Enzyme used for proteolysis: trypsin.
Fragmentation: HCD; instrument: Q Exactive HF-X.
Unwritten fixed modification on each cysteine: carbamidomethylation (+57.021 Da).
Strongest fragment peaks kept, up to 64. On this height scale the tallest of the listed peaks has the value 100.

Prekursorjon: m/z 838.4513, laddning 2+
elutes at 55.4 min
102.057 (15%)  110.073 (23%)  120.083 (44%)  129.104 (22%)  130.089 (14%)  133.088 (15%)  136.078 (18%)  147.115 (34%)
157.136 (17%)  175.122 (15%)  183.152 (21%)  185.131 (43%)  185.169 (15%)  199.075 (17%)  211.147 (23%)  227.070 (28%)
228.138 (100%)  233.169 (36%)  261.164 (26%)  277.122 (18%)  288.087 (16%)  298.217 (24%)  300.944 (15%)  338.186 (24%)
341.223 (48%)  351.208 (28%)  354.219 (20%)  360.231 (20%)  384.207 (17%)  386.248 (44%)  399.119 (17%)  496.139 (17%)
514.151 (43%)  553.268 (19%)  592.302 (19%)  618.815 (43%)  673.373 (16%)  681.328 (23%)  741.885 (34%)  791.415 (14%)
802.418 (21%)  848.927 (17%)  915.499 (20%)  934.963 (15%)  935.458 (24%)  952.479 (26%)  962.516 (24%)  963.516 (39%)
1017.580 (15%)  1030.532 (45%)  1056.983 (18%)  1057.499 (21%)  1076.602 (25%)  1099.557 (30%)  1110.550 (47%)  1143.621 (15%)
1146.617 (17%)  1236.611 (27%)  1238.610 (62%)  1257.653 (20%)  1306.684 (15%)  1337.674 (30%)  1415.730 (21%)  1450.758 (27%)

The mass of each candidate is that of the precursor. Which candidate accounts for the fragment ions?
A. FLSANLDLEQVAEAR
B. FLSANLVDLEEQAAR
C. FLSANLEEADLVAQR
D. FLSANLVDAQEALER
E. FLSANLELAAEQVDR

Best fit: A

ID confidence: very strong
Ions assigned: 175.122 y1, 673.373 y6, 802.418 y7, 915.499 y8, 1030.532 y9, 1143.621 y10, 1257.653 y11, 1415.730 y13, 261.164 b2, 233.169 a2, 102.057 immonium E, 120.083 immonium F